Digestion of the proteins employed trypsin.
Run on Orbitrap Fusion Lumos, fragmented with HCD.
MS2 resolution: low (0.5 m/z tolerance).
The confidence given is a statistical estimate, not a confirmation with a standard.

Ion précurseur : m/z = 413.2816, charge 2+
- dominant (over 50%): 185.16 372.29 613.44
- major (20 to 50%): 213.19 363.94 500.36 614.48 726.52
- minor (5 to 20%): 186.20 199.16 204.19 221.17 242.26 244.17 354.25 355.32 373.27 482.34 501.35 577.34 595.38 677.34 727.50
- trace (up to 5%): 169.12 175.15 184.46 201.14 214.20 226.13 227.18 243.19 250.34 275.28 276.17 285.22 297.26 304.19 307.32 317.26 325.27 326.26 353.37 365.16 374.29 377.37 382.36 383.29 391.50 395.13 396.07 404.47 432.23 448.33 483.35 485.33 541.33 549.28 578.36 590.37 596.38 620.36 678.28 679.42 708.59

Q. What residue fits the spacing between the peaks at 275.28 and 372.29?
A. Gap 97.01: proline (P), residue mass 97.05.

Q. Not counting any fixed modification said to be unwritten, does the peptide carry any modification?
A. The answer is no.

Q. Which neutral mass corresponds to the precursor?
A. The expression (m/z − 1.00728) × 2 evaluates to 824.549 Da.

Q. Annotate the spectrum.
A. 204.19 y2 +GK, 275.28 y3 +A, 372.29 y4 +P, 500.36 y5 +K, 613.44 y6 +L, 726.52 y7 +L, 363.94 y7 2+, 213.19 b2 +VL, 326.26 b3 +L, 354.25 y4-H2O, 185.16 a2, 373.27 y4 isotope, 501.35 y5 isotope, 614.48 y6 isotope, 727.50 y7 isotope

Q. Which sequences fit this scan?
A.
* VLLKPAGK (99%)

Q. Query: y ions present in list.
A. y2, y3, y4, y5, y6 and y7.